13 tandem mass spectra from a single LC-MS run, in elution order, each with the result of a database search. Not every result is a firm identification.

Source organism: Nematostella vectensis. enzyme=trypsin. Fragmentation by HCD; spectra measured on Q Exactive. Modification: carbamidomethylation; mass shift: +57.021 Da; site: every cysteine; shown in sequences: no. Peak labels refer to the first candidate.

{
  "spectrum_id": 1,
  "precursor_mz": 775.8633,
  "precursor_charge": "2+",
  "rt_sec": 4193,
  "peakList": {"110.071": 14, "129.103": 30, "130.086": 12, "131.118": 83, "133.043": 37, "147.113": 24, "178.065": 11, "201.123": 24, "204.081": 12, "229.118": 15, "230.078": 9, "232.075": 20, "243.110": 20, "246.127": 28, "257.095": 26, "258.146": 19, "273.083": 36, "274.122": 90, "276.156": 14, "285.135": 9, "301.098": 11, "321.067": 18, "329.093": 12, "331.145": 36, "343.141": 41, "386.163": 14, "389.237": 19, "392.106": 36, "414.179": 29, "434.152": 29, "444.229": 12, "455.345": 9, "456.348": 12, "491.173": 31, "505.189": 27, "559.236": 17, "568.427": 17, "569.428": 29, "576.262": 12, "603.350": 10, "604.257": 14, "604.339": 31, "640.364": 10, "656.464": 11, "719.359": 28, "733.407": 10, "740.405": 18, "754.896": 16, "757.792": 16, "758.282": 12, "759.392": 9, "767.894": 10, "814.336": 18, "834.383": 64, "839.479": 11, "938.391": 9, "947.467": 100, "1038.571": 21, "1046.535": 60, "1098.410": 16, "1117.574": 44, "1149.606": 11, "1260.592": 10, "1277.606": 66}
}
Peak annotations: 147.113 y1; 276.156 y2; 389.237 y3; 719.359 y6; 834.383 y7; 947.467 y8; 1046.535 y9; 1117.574 y10; 1277.606 y11; 274.122 b2; 434.152 b3; 505.189 b4; 604.257 b5; 129.103 y1-18; 130.086 y1-17; 258.146 y2-18; 246.127 a2; 576.262 a5; 201.123 int(ID-28); 204.081 int(CA-28); 229.118 int(ID); 232.075 int(CA); 321.067 int(CC); 331.145 int(CAV); 392.106 int(CCA); 444.229 int(CAVI); 491.173 int(CCAV); 133.043 imm C(cam)
Peptide candidates: {"LCCAVIDDSQIEK": 0.99}
Theoretical neutral mass: 1549.7116 Da
Backbone bonds with an ion: 9 of 12
Protein match: Mannosylglycerate hydrolase MGH1-like glycoside hydrolase domain-containing protein (NEMVEDRAFT_v1g208515, A7S8Q7)
Protein positions: 685-697
Organism: Nematostella vectensis
Specificity: one end was not made by the enzyme
Stretches of unproven order: L1-C2, D8-Q10

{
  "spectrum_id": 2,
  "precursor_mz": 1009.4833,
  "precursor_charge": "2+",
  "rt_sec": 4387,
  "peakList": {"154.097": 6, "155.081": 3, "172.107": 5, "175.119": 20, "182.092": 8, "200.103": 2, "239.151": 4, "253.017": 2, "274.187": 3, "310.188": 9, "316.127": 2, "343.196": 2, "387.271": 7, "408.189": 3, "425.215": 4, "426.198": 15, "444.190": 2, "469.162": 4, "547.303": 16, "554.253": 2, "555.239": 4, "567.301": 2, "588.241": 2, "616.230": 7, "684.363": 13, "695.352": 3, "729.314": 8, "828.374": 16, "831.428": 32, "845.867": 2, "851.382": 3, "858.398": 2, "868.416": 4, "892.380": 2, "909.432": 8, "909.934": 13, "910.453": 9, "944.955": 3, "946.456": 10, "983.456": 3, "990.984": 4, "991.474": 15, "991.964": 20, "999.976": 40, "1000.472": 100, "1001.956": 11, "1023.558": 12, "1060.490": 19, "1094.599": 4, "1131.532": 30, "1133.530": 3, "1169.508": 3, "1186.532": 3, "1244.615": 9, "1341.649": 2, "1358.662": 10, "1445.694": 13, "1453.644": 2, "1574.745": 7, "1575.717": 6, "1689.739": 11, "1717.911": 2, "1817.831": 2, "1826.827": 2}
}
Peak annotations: 175.119 y1; 274.187 y2; 387.271 y3; 547.303 y4; 684.363 y5; 831.428 y6; 946.456 y7; 1060.490 y8; 1131.532 y9; 1244.615 y10; 1358.662 y11; 1445.694 y12; 1574.745 y13; 1689.739 y14; 1817.831 y15; 909.432 y15(2+); 944.955 y16(2+); 200.103 b2; 1186.532 b11; 1341.649 y11-17; 182.092 b2-18; 310.188 b3-18; 425.215 b4-18; 426.198 b4-17; 554.253 b5-18; 555.239 b5-17; 868.416 b8-18; 1169.508 b11-17; 1453.644 b13-17; 172.107 a2; 999.976 precursor-18(2+); 1000.472 precursor-17(2+); 909.934 y15(2+) M+1
Peptide candidates: {"QAKDESNLANN[+0.9840]FHCLVR as its M+1 isotope": 0.90}
Theoretical neutral mass: 2015.9483 Da
Backbone bonds with an ion: 16 of 16
Protein match: Uncharacterized protein (NEMVEDRAFT_v1g233699, A7SXL2)
Protein positions: 194-210
Organism: Nematostella vectensis
Stretches of unproven order: none

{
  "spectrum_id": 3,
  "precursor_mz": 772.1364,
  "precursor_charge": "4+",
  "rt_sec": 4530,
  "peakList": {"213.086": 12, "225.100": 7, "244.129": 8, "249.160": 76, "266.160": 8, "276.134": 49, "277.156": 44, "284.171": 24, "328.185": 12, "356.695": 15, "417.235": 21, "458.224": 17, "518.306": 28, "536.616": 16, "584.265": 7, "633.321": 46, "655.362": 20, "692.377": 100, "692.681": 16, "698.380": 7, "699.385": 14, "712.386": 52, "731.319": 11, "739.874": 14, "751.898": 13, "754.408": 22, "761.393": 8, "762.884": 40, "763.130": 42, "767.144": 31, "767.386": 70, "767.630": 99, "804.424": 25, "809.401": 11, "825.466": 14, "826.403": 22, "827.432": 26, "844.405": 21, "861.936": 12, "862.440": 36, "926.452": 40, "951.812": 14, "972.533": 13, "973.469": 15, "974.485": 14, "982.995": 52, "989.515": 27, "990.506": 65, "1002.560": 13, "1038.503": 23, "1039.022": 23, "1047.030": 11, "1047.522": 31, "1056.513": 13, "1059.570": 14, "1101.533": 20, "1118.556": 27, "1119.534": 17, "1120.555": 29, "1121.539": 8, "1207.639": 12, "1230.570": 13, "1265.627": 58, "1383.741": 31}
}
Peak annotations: 518.306 y4; 655.362 y5; 328.185 y5(2+); 712.386 y6; 356.695 y6(2+); 825.466 y7; 972.533 y8; 1059.570 y9; 1383.741 y12; 692.377 y12(2+); 804.424 y14(2+); 536.616 y14(3+); 861.936 y15(2+); 926.452 y16(2+); 982.995 y17(2+); 1047.030 y18(2+); 1120.555 y19(2+); 951.812 y25(3+); 244.129 b5(2+); 731.319 b7; 844.405 b8; 1119.534 b10; 751.898 y13-18(2+); 974.485 y17-17(2+); 1038.503 y18-17(2+); 213.086 b2-18; 584.265 b6-18; 826.403 b8-18; 973.469 b9-18; 1101.533 b10-18; 767.386 precursor-17(4+); 225.100 int(SH); 276.134 int(FQ); 767.630 precursor-17(4+) M+1; 862.440 y15(2+) M+1
Peptide candidates: {"ETAGKDELFQLEDSHPQVSFIGHTNKR as its M+2 isotope": 0.99}
Theoretical neutral mass: 3082.5108 Da
Backbone bonds with an ion: 16 of 26
Protein match: Fascin (NEMVEDRAFT_v1g182068, A7RUD3)
Protein positions: 232-258
Organism: Nematostella vectensis
Stretches of unproven order: E1-T2, A3-K5, D6-E7, S14-H15, P16-V18, T24-R27

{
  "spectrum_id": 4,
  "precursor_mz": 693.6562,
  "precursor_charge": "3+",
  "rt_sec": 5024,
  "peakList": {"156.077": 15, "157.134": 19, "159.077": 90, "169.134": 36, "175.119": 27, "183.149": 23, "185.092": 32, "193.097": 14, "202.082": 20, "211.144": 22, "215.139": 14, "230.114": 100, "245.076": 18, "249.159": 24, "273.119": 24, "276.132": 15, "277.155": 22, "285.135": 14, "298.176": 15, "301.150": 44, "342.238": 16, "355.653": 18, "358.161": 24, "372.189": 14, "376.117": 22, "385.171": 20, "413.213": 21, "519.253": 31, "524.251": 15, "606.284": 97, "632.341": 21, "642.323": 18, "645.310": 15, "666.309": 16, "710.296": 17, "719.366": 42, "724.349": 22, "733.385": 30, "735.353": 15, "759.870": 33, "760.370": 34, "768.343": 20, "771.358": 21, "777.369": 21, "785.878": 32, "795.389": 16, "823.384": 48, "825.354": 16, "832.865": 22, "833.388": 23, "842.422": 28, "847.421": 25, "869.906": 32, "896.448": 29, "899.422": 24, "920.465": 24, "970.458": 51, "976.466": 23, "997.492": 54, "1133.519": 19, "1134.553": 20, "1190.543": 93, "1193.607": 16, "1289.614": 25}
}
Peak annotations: 413.213 y3; 642.323 y5; 771.358 y6; 899.422 y7; 970.458 y8; 1133.519 y9; 1190.543 y10; 1289.614 y11; 645.310 y11(2+); 768.343 y13(2+); 832.865 y14(2+); 159.077 b2; 230.114 b3; 301.150 b4; 524.251 y4-17; 358.161 int(IED); 376.117 int(EDM)
Peptide candidates: {"SAAAIEDMVGYAQETQHEK as its M+1 isotope": 0.99}
Theoretical neutral mass: 2076.9422 Da
Backbone bonds with an ion: 13 of 18
Protein match: 26S proteasome non-ATPase regulatory subunit 1 (NEMVEDRAFT_v1g193603, A7SUA4)
Protein positions: 535-553
Organism: Nematostella vectensis
Stretches of unproven order: S1-A2, D7-M8, T15-Q16, H17-K19

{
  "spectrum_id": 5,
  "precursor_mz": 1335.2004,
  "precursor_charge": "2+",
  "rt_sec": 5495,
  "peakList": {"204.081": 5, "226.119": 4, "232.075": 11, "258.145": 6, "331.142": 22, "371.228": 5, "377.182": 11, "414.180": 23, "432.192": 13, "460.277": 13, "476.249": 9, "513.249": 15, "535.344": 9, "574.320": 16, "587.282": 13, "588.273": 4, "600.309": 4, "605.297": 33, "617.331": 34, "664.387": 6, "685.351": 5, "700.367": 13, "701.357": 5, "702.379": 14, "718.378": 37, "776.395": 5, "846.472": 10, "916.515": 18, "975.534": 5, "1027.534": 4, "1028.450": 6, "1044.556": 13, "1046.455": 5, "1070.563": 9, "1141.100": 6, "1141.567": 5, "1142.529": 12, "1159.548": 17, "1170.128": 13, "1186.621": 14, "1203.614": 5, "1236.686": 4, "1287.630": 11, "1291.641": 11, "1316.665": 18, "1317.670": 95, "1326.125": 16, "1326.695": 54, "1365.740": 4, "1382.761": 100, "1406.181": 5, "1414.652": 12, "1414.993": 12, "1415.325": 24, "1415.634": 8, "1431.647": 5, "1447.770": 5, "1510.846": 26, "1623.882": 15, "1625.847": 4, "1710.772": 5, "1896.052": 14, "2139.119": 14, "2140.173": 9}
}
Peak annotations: 460.277 y4; 574.320 y5; 702.379 y6; 916.515 y8; 1044.556 y9; 1382.761 y12; 1510.846 y13; 1896.052 y17; 2139.119 y19; 1170.128 y21(2+); 232.075 b2; 331.142 b3; 432.192 b4; 1046.455 b10; 1159.548 b11; 1287.630 b12; 1625.847 b15; 1141.100 b21(2+); 258.145 y2-18; 371.228 y3-18; 685.351 y6-17; 1027.534 y9-17; 1365.740 y12-17; 414.180 b4-18; 513.249 b5-18; 1028.450 b10-18; 1142.529 b11-17; 204.081 a2; 1326.695 precursor-17(2+); 226.119 int(PQ)
Peptide candidates: {"CAVTVNEGSQLKPQIQTLQNAIEK": 0.99}
Theoretical neutral mass: 2668.3854 Da
Backbone bonds with an ion: 14 of 23
Protein match: Ribosomal protein eL8/eL30/eS12/Gadd45 domain-containing protein (NEMVEDRAFT_v1g170685, A7SHG4)
Protein positions: 102-125
Organism: Nematostella vectensis
Specificity: one end was not made by the enzyme
Stretches of unproven order: C1-A2, N6-E7, G8-Q10, P13-I15, T17-L18, I22-K24

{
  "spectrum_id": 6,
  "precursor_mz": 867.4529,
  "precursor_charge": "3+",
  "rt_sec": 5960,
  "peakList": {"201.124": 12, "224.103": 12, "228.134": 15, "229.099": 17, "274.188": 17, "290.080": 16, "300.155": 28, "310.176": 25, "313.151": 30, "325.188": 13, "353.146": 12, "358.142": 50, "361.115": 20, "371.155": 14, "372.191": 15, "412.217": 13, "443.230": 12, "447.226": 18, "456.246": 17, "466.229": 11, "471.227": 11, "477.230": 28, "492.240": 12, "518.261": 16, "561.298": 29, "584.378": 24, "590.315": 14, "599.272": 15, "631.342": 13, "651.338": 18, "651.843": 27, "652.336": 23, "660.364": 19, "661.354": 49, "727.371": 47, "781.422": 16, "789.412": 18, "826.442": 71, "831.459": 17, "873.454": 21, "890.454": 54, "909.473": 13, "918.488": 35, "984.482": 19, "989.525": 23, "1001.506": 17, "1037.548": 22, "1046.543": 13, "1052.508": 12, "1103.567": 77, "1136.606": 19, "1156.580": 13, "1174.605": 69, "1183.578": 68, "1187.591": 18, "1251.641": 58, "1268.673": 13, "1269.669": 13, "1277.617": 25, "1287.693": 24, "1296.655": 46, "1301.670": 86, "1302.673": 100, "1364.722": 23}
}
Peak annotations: 274.188 y2; 561.298 y5; 660.364 y6; 789.412 y7; 890.454 y8; 989.525 y9; 1301.670 y12; 651.338 y12(2+); 727.371 b6; 826.442 b7; 1183.578 b10; 1296.655 b11; 1187.591 y11-17; 984.482 y18-18(2+); 1268.673 a11; 300.155 int(AEV); 313.151 int(PSQ); 358.142 int(PME); 412.217 int(PSQV); 471.227 int(PMEI); 651.843 y12(2+) M+1; 1269.669 a11 M+1; 1302.673 y12 M+1
Peptide candidates: {"VRQEVDVPMEIPSQVTEVSAEVR as its M+3 isotope": 0.90}
Theoretical neutral mass: 2596.3167 Da
Backbone bonds with an ion: 10 of 22
Protein match: Calponin-homology (CH) domain-containing protein (NEMVEDRAFT_v1g240553, A7RTE6)
Protein positions: 940-962
Organism: Nematostella vectensis
Stretches of unproven order: V1-D6, P8-E10, P12-Q14, S19-E21, V22-R23

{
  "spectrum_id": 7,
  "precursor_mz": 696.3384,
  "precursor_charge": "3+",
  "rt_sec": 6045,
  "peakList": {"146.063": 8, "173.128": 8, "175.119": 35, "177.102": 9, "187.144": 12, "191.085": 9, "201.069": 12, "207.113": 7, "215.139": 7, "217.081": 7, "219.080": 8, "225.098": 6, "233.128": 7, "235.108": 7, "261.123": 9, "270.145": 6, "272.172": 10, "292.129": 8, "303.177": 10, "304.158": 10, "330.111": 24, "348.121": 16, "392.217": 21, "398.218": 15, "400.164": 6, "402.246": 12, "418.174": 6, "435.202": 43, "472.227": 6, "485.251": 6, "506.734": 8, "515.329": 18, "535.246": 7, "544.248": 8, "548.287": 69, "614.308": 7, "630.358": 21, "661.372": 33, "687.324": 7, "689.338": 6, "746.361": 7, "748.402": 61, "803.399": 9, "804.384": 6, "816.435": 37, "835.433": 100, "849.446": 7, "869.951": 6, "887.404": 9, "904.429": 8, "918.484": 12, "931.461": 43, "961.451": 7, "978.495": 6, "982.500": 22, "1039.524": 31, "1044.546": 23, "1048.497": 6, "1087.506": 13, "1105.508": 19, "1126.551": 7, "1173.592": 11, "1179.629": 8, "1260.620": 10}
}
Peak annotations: 175.119 y1; 304.158 y2; 435.202 y3; 548.287 y4; 661.372 y5; 748.402 y6; 835.433 y7; 982.500 y8; 1039.524 y9; 1126.551 y10; 398.218 b3; 485.251 b4; 689.338 b6; 746.361 b7; 904.429 b9; 961.451 b10; 1105.508 b12; 418.174 y3-17; 614.308 b5-18; 472.227 b10-18(2+); 1087.506 b12-18; 544.248 b12-18(2+); 207.113 int(SF-28); 225.098 int(HS); 235.108 int(SF); 292.129 int(SFG)
Peptide candidates: {"IFHSFGGGTGSGFSSLLMER": 0.99}
Theoretical neutral mass: 2085.9942 Da
Backbone bonds with an ion: 15 of 19
Specificity: one end was not made by the enzyme
Stretches of unproven order: I1-H3, F5-G6, G8-T9

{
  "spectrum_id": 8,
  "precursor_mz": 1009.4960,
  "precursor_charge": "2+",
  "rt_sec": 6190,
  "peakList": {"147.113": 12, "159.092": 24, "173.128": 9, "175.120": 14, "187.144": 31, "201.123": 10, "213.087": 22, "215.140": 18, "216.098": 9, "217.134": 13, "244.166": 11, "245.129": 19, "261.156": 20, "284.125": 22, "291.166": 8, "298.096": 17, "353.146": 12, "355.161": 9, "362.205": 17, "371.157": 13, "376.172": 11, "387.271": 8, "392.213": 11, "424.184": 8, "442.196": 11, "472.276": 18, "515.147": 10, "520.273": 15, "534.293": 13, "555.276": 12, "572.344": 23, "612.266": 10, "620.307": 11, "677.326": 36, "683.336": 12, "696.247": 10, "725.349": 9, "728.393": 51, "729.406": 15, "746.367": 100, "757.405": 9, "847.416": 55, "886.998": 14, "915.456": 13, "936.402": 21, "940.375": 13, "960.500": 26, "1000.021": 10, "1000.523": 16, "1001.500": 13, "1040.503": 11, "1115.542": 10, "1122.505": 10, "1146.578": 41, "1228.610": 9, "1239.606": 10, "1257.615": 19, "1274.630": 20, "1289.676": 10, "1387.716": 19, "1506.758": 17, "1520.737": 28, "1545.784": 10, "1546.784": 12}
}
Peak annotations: 147.113 y1; 291.166 y3; 392.213 y4; 520.273 y5; 746.367 y7; 847.416 y8; 960.500 y9; 1146.578 y10; 1274.630 y11; 1387.716 y12; 1545.784 y14; 1257.615 y11-17; 612.266 b7-18; 725.349 b8-18; 284.125 int(PDA); 355.161 int(PEQ); 371.157 int(SPDA); 442.196 int(PDASA); 555.276 int(PDASAL); 159.092 imm W; 1546.784 y14 M+1
Peptide candidates: {"TSPDASALQWLTPEQTSGK as its M+1 isotope": 0.99}
Theoretical neutral mass: 2015.9800 Da
Backbone bonds with an ion: 11 of 18
Protein match: Leukotriene A(4) hydrolase (NEMVEDRAFT_v1g247046, A7SS27)
Protein positions: 107-125
Organism: Nematostella vectensis
Stretches of unproven order: T1-A5, S6-A7, P13-E14, S17-G18

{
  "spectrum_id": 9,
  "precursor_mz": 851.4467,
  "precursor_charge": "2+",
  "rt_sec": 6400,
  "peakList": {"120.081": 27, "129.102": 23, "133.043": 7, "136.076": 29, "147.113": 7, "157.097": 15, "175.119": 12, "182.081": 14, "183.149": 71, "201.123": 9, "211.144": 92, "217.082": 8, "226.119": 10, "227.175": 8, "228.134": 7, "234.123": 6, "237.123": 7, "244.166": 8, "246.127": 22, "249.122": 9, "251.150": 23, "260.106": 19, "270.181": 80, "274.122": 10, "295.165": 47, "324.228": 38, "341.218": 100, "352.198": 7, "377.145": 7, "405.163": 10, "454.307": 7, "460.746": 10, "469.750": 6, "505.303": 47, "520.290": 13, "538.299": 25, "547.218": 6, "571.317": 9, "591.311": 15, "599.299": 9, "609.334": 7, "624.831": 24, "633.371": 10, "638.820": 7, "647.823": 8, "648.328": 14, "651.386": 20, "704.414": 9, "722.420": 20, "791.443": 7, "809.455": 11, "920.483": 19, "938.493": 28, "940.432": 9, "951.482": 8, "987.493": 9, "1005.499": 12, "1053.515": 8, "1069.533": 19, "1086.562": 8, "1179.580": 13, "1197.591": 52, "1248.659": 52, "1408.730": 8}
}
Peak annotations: 182.081 y1; 295.165 y2; 505.303 y4; 251.150 b2; 352.198 b3; 538.299 b5; 651.386 b6; 722.420 b7; 809.455 b8; 938.493 b9; 469.750 b9(2+); 1069.533 b10; 1197.591 b11; 599.299 b11(2+); 647.823 b12(2+); 520.290 b5-18; 704.414 b7-18; 791.443 b8-18; 920.483 b9-18; 460.746 b9-18(2+); 1179.580 b11-18; 638.820 b12-18(2+); 324.228 int(PLL); 136.076 imm Y
Peptide candidates: {"IHTSVIASEMQPLLY": 0.99}
Theoretical neutral mass: 1700.8807 Da
Backbone bonds with an ion: 12 of 14
Protein match: glutamyl aminopeptidase (NEMVEDRAFT_v1g207110, A7S5H5)
Protein positions: 557-571
Organism: Nematostella vectensis
Specificity: one end was not made by the enzyme
Stretches of unproven order: I1-H2, S4-V5

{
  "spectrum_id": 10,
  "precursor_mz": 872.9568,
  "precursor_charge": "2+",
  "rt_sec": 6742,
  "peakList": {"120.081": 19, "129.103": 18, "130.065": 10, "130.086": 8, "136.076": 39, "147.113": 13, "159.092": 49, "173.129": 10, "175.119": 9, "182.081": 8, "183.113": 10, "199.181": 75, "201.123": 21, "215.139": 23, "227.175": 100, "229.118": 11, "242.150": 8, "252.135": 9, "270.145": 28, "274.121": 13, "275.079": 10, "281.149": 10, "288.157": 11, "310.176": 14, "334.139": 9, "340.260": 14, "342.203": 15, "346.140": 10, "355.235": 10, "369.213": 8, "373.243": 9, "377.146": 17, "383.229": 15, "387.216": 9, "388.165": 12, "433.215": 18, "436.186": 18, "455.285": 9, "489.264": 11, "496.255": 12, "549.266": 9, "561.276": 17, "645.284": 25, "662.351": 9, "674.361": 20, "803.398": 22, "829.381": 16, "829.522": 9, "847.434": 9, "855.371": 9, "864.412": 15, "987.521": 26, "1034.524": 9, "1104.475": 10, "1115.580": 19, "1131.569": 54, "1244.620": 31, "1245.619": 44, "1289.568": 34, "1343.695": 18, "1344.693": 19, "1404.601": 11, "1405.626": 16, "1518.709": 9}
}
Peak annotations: 175.119 y1; 433.215 y4; 561.276 y5; 674.361 y6; 803.398 y7; 987.521 y9; 1115.580 y10; 1244.620 y11; 1343.695 y12; 201.123 b2; 288.157 b3; 183.113 b2-18; 270.145 b3-18; 383.229 b4-18; 173.129 a2; 342.203 int(IVE); 1245.619 y11 M+1; 1344.693 y12 M+1
Peptide candidates: {"LSSIVEQLAELQNSGR as its M+1 isotope": 0.55, "LSSIVEQ[+0.9840]LAELQNSGR": 0.15, "something unlisted": 0.30}

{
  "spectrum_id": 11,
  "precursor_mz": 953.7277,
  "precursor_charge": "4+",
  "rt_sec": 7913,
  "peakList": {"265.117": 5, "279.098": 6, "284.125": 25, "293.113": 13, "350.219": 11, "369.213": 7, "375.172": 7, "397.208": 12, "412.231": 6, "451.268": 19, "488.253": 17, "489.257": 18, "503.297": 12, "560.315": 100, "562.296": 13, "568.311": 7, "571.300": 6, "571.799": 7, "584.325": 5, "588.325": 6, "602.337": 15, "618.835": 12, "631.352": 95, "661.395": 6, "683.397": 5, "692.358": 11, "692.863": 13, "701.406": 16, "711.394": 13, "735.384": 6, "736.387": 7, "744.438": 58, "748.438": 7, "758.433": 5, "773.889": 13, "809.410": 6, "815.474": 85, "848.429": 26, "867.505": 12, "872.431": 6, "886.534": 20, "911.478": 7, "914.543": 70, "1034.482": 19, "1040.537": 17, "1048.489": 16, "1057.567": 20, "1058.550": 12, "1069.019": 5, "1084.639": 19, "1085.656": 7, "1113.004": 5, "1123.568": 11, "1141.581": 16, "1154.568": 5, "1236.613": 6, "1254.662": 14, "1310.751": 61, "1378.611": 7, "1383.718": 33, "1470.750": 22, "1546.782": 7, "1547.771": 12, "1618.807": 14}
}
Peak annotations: 503.297 y4; 560.315 y5; 631.352 y6; 744.438 y7; 815.474 y8; 914.543 y9; 1084.639 y11; 1310.751 y13; 1470.750 y14; 350.219 b3; 451.268 b4; 661.395 b6; 748.438 b7; 1040.537 b9; 1141.581 b10; 571.300 b10(2+); 1254.662 b11; 1383.718 b12; 692.358 b12(2+); 1546.782 b13; 773.889 b13(2+); 809.410 b14(2+); 1123.568 b10-18; 562.296 b10-18(2+); 618.835 b11-18(2+); 872.431 b16-18(2+); 265.117 int(YE-28); 284.125 int(PEG); 293.113 int(YE); 397.208 int(PEGI); 571.799 b10(2+) M+1; 692.863 b12(2+) M+1
Peptide candidates: {"VHLTPLSYETLEYASGFSSEQCPEGIVAIAGNTLR as its M+2 isotope": 0.98}
Theoretical neutral mass: 3808.8618 Da
Backbone bonds with an ion: 19 of 34
Protein match: Splicing factor 3B subunit 3 (NEMVEDRAFT_v1g238290, A7RHF3)
Protein positions: 696-730
Organism: Nematostella vectensis
Stretches of unproven order: V1-L3, P5-L6, Y8-E9, S15-Q21, P23-E24, G25-I26, N32-R35

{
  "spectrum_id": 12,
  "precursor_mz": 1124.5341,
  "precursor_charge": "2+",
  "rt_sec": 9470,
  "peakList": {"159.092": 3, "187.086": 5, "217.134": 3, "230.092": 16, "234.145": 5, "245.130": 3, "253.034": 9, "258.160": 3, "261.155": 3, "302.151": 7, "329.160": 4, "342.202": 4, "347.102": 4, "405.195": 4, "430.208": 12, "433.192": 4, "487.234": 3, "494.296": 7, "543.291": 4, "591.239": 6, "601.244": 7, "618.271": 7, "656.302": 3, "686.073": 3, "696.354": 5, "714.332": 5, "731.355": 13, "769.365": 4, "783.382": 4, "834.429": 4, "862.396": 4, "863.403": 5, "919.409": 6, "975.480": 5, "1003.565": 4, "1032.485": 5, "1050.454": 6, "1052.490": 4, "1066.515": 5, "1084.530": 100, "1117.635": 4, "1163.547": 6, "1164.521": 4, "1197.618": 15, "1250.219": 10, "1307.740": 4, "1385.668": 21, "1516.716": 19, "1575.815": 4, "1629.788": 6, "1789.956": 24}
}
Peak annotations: 234.145 y2; 494.296 y4; 696.354 y6; 783.382 y7; 1084.530 y10; 1197.618 y11; 1385.668 y13; 1516.716 y14; 1629.788 y15; 433.192 b4; 618.271 b6; 731.355 b7; 862.396 b8; 919.409 b9; 1050.454 b10; 1163.547 b11; 1066.515 y10-18; 601.244 b6-17; 714.332 b7-17; 405.195 a4; 217.134 int(PF-28); 245.130 int(PF); 302.151 int(GPF); 430.208 int(PFGQ); 543.291 int(PFGQI); 591.239 int(PGFSSD); 863.403 b8 M+1
Peptide candidates: {"MGPFGQIMGMIPGFSSDFLSK as its M+1 isotope": 0.99}
Theoretical neutral mass: 2246.0574 Da
Backbone bonds with an ion: 11 of 20
Protein match: Signal recognition particle 54 kDa protein (NEMVEDRAFT_v1g238119, A7RGP5)
Protein positions: 342-362
Organism: Nematostella vectensis
Stretches of unproven order: M1-F4, G5-Q6, P12-F14, S16-D17, F18-L19, S20-K21

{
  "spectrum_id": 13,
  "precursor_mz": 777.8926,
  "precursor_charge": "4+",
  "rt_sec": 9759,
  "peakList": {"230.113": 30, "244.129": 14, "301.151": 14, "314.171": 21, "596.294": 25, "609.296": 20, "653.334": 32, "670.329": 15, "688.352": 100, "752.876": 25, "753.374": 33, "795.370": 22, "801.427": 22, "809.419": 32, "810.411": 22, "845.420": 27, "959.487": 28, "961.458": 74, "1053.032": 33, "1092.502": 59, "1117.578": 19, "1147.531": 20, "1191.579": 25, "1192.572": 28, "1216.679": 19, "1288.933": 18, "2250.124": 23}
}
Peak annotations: 801.427 y6; 961.458 y7; 1092.502 y8; 1191.579 y9; 596.294 y9(2+); 752.876 y12(2+); 809.419 y13(2+); 959.487 y16(2+); 688.352 b7; 230.113 int(TQ); 301.151 int(TQA); 314.171 int(ALE); 753.374 y12(2+) M+1
Peptide candidates: {"TSSGLIEWESVTQALEALVMCNHYVIR as its M+2 isotope": 0.90}
Theoretical neutral mass: 3105.5263 Da
Backbone bonds with an ion: 8 of 26
Protein match: RRM domain-containing protein (NEMVEDRAFT_v1g244049, A7SAW4)
Protein positions: 466-492
Organism: Nematostella vectensis
Stretches of unproven order: T1-E7, W8-V11, T12-A14, E16-L18, N22-R27